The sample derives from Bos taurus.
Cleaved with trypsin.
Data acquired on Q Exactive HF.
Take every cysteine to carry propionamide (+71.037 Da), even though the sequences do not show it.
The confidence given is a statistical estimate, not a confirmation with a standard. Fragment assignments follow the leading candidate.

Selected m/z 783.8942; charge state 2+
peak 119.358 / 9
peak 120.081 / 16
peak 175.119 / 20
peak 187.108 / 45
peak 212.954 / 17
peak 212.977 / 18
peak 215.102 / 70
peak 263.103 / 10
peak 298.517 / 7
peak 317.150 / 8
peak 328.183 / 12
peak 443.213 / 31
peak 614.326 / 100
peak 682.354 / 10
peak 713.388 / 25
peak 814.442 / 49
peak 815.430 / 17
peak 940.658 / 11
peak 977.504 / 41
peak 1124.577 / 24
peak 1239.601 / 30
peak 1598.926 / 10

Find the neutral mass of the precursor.
From (m/z − 1.00728) × 2 we get 1565.774 Da.

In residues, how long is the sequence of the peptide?
Residues: 13.

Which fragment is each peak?
175.119 (y1) | 614.326 (y5) | 713.388 (y6) | 814.442 (y7) | 977.504 (y8) | 1124.577 (y9) | 1239.601 (y10) | 215.102 (b2) | 328.183 (b3) | 443.213 (b4) | 187.108 (a2) | 263.103 (internal DF) | 120.081 (F immonium)

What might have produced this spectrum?
DVLDFYTVPVQDR
Probability correct: 99%